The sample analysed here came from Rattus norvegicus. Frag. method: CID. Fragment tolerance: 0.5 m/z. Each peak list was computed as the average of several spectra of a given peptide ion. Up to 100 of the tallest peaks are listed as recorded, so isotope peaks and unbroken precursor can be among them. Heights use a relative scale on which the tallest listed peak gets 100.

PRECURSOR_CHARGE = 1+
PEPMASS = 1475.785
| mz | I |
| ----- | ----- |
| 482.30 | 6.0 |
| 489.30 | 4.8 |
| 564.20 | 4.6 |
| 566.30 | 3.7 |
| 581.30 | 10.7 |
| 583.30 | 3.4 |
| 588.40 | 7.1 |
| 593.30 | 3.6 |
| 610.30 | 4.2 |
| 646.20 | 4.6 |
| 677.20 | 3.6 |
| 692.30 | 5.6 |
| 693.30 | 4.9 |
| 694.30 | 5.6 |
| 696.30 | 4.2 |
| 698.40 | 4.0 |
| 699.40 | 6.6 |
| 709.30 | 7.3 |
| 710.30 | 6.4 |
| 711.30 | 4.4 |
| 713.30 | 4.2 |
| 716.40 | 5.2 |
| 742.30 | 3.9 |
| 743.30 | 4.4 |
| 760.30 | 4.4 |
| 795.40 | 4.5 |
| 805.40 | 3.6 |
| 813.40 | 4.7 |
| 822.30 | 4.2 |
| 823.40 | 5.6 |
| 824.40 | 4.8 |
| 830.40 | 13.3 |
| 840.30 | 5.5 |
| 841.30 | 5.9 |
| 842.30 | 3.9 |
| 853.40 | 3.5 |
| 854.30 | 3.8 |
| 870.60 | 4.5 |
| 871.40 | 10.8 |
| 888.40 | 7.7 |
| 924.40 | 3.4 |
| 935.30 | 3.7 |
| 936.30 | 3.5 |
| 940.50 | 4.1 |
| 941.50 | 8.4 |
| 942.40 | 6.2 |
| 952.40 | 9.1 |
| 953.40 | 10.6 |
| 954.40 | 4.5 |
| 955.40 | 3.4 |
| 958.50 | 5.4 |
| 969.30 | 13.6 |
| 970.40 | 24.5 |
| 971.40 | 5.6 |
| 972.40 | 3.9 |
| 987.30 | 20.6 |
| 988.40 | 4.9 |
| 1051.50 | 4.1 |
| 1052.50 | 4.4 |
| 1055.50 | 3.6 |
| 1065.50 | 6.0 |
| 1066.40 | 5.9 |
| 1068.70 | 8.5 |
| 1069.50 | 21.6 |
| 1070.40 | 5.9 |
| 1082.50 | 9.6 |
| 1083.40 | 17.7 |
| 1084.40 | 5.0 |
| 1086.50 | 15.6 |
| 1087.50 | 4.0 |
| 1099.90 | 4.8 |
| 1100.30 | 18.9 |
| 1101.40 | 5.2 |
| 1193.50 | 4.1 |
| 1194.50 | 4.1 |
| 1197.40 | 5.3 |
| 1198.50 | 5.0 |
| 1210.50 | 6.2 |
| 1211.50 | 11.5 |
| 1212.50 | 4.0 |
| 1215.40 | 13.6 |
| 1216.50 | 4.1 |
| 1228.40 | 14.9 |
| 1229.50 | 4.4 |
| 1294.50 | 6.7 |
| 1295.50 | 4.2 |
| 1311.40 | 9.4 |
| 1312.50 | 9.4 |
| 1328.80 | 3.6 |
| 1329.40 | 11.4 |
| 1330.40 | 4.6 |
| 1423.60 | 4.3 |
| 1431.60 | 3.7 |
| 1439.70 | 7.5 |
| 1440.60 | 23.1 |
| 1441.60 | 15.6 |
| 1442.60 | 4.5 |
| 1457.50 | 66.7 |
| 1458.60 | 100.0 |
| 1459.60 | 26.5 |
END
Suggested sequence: FLEQQNQVLQTK, probability 99%
Modified residues: none
Chemical formula: C65H106N18O21
Explained intensity: 39%
Annotation: y7 at 830.40; y9 at 1086.50; y10 at 1215.40; b8 at 987.30; b9 at 1100.30; b10 at 1228.40; b11 at 1329.40; b8-H2O at 969.30; b9-H2O at 1082.50; b11-H2O at 1311.40; parent-H2O at 1457.50; parent-NH3 at 1458.60; b8 isotope at 988.40; y9 isotope at 1087.50; b9 isotope at 1101.40; y10 isotope at 1216.50; b10 isotope at 1229.50; b11 isotope at 1330.40